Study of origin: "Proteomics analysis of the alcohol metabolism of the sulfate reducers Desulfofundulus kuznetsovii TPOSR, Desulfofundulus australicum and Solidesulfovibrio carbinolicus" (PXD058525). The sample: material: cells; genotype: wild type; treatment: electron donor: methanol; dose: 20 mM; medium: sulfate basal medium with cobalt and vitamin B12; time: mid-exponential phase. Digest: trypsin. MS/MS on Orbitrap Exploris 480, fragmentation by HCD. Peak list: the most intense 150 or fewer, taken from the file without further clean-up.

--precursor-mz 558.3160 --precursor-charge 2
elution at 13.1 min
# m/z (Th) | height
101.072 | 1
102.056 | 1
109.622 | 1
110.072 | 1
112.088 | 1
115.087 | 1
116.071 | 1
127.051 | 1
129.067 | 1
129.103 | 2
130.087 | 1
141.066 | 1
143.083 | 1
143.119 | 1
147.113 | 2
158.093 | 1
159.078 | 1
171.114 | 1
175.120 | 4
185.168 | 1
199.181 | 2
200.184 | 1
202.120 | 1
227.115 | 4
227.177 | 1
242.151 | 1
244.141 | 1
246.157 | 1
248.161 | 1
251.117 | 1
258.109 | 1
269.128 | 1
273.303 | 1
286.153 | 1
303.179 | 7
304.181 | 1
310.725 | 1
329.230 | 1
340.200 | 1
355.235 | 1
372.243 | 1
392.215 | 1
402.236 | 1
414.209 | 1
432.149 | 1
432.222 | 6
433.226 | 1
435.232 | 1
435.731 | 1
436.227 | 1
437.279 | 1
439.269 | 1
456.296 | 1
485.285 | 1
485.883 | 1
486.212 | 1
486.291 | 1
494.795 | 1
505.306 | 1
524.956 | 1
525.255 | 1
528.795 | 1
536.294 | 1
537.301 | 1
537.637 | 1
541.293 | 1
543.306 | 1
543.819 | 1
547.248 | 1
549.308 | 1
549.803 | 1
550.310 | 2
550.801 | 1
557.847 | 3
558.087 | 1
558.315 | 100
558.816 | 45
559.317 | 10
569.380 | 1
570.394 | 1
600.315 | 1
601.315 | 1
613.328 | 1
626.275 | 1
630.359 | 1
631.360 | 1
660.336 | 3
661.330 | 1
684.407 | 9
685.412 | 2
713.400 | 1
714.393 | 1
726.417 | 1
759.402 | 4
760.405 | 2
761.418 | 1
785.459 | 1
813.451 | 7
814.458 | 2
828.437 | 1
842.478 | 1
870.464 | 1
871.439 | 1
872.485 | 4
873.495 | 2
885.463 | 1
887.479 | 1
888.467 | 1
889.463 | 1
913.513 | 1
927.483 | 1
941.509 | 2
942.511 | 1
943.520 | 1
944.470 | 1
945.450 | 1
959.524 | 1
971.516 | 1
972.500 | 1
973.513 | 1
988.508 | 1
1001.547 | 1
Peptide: SRIVIDEQR [almost certain, 99%]
Chemical formula: C46H82N16O16
Monoisotopic mass: 1114.6095 Da
Precursor mass error: +7.1 ppm
Share of listed intensity explained: 82%
Cleavages seen: 7 of 8
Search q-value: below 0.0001
Source protein: (Fe-S)-binding protein (C3Y92_16760, A0A4P6HPV0)
Precursor neutral mass: 1114.617 Da
Stretches of unproven order: S1-R2
Fragment assignments: y1 175.120 | y2 303.179 | y3 432.222 | y4 547.248 | y5 660.336 | y6 759.402 | y7 872.485 | b2 244.141 | b4 456.296 | b5 569.380 | b6 684.407 | b7 813.451 | b8 941.509 | y1-NH3 158.093 | y2-NH3 286.153 | y3-H2O 414.209 | b2-NH3 227.115 | b3-NH3 340.200 | b4-NH3 439.269 | a3 329.230 | a7 785.459 | a8 913.513 | precursor-H2O 2+ 549.308 | precursor-NH3 2+ 549.803 | precursor 2+ 558.315 | internal EQ 258.109 | immonium Q 101.072 | immonium E 102.056 | immonium R-NH3 112.088 | y2 isotope 304.181 | y3 isotope 433.226 | precursor 2+ isotope 558.816 | precursor 2+ 2nd isotope 559.317 | b6 isotope 685.412 | y6 isotope 760.405 | b7 isotope 814.458 | y7 isotope 873.495 | b8 isotope 942.511